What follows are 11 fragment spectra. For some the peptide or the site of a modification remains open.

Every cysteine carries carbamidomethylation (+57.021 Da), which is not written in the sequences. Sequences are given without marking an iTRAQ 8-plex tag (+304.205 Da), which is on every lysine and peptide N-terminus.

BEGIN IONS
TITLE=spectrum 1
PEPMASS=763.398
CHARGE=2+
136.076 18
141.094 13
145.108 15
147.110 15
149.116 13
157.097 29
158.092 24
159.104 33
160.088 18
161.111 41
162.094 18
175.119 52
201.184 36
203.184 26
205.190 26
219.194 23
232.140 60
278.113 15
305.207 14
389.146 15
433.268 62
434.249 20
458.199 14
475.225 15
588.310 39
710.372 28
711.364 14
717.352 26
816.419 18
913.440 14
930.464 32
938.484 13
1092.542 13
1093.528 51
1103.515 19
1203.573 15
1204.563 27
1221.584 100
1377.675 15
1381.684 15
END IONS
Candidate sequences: {"QYNVELNQ[Deamidated]GR": 0.98}
Labelled peaks:
136.076: immonium Y
158.092: y(1)-NH3
175.119: y(1)
232.140: y(2)
278.113: int(YN)
433.268: b(1)
458.199: y(4)-NH3
475.225: y(4)
588.310: y(5)
710.372: b(3)
717.352: y(6)
816.419: y(7)
913.440: y(8)-NH3
930.464: y(8)
938.484: b(5)
1093.528: y(9)

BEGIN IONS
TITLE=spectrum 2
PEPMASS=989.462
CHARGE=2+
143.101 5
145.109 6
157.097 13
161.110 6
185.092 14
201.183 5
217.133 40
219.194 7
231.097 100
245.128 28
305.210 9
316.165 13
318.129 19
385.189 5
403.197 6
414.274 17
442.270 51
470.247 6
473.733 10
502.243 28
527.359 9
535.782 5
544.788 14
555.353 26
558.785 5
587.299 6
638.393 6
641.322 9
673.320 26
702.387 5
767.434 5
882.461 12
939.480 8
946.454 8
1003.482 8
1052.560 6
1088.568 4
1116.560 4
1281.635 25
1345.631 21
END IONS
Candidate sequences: {"HLM[Oxidation]EDGLGGDPFASPD": 0.99}
Labelled peaks:
157.097: int(SP-CO)
185.092: int(SP)
217.133: int(PF-CO)
231.097: y(2)
245.128: int(PF)
305.210: whole tag
316.165: int(PFA)
318.129: y(3)
403.197: int(PFAS)
414.274: a(1)
442.270: b(1)
527.359: a(2)
555.353: b(2)
587.299: b(8)^2
638.393: b(3)-CH4SO
673.320: b(10)^2
702.387: b(3)
767.434: b(4)-CH4SO
882.461: b(5)-CH4SO
939.480: b(6)-CH4SO
946.454: b(5)
1003.482: b(6)
1052.560: b(7)-CH4SO
1088.568: a(7)
1116.560: b(7)
1281.635: b(10)-CH4SO
1345.631: b(10)

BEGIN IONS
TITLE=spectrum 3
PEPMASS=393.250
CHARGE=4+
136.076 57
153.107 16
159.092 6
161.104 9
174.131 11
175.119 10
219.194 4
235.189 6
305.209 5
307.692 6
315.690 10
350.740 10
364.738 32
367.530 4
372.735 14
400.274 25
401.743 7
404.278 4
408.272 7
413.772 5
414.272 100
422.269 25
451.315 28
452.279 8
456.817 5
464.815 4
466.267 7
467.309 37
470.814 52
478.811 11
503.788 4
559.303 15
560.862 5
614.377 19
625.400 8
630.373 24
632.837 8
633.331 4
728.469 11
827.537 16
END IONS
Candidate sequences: no confident match

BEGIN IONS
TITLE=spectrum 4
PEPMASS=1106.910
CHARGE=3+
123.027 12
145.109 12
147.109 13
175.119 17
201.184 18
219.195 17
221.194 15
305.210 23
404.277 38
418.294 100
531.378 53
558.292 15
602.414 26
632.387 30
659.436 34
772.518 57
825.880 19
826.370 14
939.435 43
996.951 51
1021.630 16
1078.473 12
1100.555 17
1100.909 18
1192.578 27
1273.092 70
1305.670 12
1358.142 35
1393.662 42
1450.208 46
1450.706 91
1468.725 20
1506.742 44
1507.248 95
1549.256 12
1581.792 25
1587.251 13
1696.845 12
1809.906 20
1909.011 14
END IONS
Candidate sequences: {"LLAGIPNLLDDQVPFGRDESENEEVSR with an M+2 precursor": 0.90}
Labelled peaks:
175.119: y(1)
305.210: whole tag
418.294: b(1)
531.378: b(2)
602.414: b(3)
659.436: b(4)
772.518: b(5)
825.880: y(14)^2
939.435: y(16)^2
996.951: y(17)^2
1078.473: y(9)
1100.555: precursor-NH3^3
1273.092: y(22)^2
1358.142: y(24)^2
1393.662: y(25)^2
1450.208: y(26)^2
1450.706: y(26)^2 iso1

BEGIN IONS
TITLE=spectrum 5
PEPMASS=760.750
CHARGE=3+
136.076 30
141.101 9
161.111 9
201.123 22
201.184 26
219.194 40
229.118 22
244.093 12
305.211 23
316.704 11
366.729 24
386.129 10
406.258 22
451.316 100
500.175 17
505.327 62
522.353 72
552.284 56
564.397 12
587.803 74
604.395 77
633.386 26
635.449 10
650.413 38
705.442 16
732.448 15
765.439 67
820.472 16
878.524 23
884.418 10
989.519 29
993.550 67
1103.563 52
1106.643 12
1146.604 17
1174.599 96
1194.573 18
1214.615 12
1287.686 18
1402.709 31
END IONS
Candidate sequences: {"ETSGTVDAEYSTVALK with an M+1 precursor": 0.45}
Labelled peaks:
136.076: immonium Y
305.211: whole tag
406.258: a(1)
451.316: y(1)
564.397: y(2)
635.449: y(3)
1194.573: b(9)

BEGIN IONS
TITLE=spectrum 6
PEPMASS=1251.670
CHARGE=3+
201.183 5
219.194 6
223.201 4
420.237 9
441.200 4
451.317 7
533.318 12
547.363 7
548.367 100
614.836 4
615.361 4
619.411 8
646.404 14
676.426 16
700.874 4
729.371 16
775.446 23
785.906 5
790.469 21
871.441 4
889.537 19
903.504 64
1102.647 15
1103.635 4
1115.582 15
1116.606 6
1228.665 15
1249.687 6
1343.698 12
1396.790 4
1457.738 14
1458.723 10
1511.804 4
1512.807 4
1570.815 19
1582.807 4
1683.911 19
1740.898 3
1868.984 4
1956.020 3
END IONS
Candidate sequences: {"DLLEQPDIDGGLIGGASLTADFFNVVNGAPK with an M+1 precursor": 0.99}
Labelled peaks:
420.237: b(1)
451.317: y(1)
533.318: b(2)
548.367: y(2)
619.411: y(3)
646.404: b(3)
676.426: y(4)
775.446: b(4)
790.469: y(5)
889.537: y(6)
903.504: b(5)
1102.647: y(8)
1115.582: b(7)
1228.665: b(8)
1343.698: b(9)
1396.790: y(10)
1457.738: b(11)
1511.804: y(11)
1512.807: y(11) iso1
1570.815: b(12)
1683.911: b(13)
1868.984: b(16)
1956.020: b(17)

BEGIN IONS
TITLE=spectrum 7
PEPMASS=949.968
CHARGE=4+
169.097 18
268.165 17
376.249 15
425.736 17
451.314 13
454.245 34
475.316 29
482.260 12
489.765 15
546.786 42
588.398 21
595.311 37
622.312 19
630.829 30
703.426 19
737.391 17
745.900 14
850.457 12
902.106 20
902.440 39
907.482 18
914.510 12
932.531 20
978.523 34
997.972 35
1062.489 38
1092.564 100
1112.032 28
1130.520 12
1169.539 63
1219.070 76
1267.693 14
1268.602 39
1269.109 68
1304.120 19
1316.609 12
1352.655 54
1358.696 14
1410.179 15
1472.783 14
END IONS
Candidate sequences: {"AVLDM[Oxidation]GANPAVVDVEGWNALHWAAFHNSAEGAR with an M+1 precursor": 0.99}
Labelled peaks:
169.097: int(PA)
268.165: int(PAV)
376.249: b(1)
475.316: b(2)
482.260: int(PAVVD)
588.398: b(3)
703.426: b(4)
850.457: b(5)
902.106: y(25)^3
902.440: y(25)^3 iso1
907.482: b(6)
978.523: b(7)
997.972: y(18)^2
1062.489: y(19)^2
1092.564: b(8)
1112.032: y(20)^2
1130.520: y(11)
1169.539: y(21)^2
1219.070: y(22)^2
1268.602: y(23)^2
1269.109: y(23)^2 iso1
1304.120: y(24)^2
1316.609: y(12)
1352.655: y(25)^2

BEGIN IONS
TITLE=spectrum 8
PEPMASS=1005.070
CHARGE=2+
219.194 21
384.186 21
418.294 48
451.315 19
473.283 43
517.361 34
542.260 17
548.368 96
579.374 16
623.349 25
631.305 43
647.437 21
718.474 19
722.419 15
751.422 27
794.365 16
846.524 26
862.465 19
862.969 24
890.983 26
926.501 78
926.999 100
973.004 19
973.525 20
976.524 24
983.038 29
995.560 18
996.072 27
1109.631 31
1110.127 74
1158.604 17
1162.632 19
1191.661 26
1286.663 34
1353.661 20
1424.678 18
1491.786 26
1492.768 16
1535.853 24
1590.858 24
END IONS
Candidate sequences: {"LVTLDSVGLFADGAAVR with an M+1 precursor": 0.75}
Labelled peaks:
418.294: b(1)
473.283: y(5)
517.361: b(2)
846.524: b(5)
976.524: y(10)
995.560: precursor-H2O^2
996.072: precursor-NH3^2
1162.632: y(12)
1491.786: y(15)
1535.853: b(12)
1590.858: y(16)

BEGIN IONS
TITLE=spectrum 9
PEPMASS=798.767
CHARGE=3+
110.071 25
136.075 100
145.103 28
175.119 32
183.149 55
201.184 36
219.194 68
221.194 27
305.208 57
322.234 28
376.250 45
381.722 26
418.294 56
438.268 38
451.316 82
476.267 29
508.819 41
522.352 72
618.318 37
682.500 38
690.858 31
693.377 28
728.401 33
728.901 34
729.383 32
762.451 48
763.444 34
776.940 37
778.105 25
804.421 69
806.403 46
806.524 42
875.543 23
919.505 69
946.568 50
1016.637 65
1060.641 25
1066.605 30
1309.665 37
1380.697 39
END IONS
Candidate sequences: {"FGPVGIALGAECISVGGLESR with an M+1 precursor": 0.90}
Labelled peaks:
175.119: y(1)
618.318: y(6)
762.451: b(5)
804.421: y(8)
875.543: b(6)
946.568: b(7)

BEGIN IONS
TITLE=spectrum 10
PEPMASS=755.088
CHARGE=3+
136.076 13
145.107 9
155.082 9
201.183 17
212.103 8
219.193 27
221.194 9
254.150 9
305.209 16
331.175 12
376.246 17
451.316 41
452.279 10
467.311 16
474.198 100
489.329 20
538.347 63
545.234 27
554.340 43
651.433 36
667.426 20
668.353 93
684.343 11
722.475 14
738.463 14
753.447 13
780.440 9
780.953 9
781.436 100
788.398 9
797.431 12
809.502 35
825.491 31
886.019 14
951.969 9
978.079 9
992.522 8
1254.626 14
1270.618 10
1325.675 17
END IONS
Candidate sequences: not identified

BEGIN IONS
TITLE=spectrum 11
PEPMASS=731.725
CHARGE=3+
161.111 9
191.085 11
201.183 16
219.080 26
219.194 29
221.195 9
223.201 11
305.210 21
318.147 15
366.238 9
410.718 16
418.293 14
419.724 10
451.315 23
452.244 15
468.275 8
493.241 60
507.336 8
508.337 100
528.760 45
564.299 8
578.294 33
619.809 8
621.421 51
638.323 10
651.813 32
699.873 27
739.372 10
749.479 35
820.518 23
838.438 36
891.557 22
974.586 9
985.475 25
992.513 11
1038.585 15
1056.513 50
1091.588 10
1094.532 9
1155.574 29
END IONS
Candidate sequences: {"M[Dioxidation]WTVMAVM[Oxidation]AAQLGK": 0.65, "MWTVM[Dioxidation]AVM[Oxidation]AAQLGK": 0.15, "MW[Dioxidation]TVMAVM[Oxidation]AAQLGK": 0.10}
Positional isomers that this scan does not fully resolve.
Labelled peaks, assuming the first:
191.085: int(M[Oxidation]A-CO)
219.080: int(M[Oxidation]A)
305.210: whole tag
318.147: int(AVM[Oxidation])
451.315: y(1)
508.337: y(2)
621.421: y(3)
749.479: y(4)
820.518: y(5)
891.557: y(6)
974.586: y(7)-CH4SO
985.475: b(5)
1038.585: y(7)
1056.513: b(6)
1155.574: b(7)

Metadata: Species of origin: Phaeodactylum tricornutum. Enzymatic digestion was performed using trypsin. Mass spectrometer: LTQ Orbitrap Velos.